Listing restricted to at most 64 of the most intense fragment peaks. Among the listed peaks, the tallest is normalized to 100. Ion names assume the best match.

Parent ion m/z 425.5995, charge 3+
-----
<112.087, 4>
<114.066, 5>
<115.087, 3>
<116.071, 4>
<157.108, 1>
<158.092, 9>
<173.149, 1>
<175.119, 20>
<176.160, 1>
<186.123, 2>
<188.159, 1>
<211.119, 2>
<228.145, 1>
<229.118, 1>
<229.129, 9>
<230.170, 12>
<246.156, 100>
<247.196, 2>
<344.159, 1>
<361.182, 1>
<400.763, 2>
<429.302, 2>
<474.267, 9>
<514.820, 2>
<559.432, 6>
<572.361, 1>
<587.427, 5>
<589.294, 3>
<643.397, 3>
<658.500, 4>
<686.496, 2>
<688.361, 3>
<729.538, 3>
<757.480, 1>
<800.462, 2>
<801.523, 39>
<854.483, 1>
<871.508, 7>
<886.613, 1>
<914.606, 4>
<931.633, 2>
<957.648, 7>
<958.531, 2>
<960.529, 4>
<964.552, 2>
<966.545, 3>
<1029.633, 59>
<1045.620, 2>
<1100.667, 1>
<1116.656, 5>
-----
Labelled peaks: 175.119: y1 +R, 246.156: y2 +A, 361.182: y3 +D, 474.267: y4 +L, 589.294: y5 +D, 688.361: y6 +V, 587.427: b1 +(tmt)-K(tmt), 686.496: b2 +V, 801.523: b3 +D, 914.606: b4 +L, 1029.633: b5 +D, 1100.667: b6 +A, 157.108: y1-H2O, 158.092: y1-NH3, 228.145: y2-H2O, 229.129: y2-NH3, 344.159: y3-NH3, 559.432: a1, 658.500: a2, 886.613: a4, 229.118: int(DL), 112.087: imm R-NH3, 230.170: whole tag
Best match: (tmt)-K(tmt)VDLDAR
Est. probability: 0.99
Other contenders: -
Modifications: a TMT 6/10/11-plex tag on the N-terminus and a TMT 6/10/11-plex tag on K1 | Chemical formula: C50[13C]8H101N13[15N]2O16 | Theoretical neutral mass: 1273.7760 Da | Precursor error: +0.5 ppm | Protein's organism: Staphylococcus aureus | Observed mass: 1273.777 Da

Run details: The origin of the sample is Staphylococcus aureus. Sample details: tmt mix: ticagrelor doses and temperatures (2D thermal proteome profiling). Cleaved with trypsin. Instrument of acquisition: Q Exactive.